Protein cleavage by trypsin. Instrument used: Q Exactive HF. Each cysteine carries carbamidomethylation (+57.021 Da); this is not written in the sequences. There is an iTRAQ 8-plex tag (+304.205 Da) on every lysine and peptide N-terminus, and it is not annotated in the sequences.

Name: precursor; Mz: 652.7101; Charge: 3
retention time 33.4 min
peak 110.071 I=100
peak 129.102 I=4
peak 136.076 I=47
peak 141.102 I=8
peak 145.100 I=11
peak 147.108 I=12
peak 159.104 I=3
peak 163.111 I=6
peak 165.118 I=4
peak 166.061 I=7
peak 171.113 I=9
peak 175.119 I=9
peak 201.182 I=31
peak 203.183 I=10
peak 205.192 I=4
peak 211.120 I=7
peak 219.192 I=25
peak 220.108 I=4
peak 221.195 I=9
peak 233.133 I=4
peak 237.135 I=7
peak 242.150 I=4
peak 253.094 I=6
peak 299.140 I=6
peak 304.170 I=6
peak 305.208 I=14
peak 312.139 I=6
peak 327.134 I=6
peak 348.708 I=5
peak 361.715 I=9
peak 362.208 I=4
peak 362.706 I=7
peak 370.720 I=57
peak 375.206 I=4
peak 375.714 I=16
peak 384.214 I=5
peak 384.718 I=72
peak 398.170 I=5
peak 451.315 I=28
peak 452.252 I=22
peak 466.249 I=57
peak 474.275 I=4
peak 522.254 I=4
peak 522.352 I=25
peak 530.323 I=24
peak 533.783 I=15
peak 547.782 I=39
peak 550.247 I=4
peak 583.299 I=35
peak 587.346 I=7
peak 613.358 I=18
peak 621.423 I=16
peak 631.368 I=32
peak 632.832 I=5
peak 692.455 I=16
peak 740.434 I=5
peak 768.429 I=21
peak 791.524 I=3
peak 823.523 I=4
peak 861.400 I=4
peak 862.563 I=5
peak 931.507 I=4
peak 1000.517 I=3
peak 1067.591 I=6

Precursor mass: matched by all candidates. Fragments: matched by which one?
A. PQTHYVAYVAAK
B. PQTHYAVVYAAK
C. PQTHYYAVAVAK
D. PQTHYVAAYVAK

The peptide is PQTHYYAVAVAK (C). b and y ions matched in the spectrum: 10 for A, 8 for B, 14 for C and 9 for D.

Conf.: 99%
Fragment assignments: {"110.071": "H immonium", "136.076": "Y immonium", "171.113": "int(AV)", "242.150": "int(AVA)", "299.140": "int(YY-28)", "327.134": "int(YY)", "375.714": "b4-18^2", "384.718": "b4^2", "398.170": "int(YYA)", "451.315": "y1", "466.249": "b5^2", "522.352": "y2", "530.323": "b2", "547.782": "b6^2", "583.299": "b7^2", "613.358": "b3-18", "621.423": "y3", "631.368": "b3", "632.832": "b8^2", "692.455": "y4", "740.434": "a4", "768.429": "b4", "791.524": "y5", "862.563": "y6"}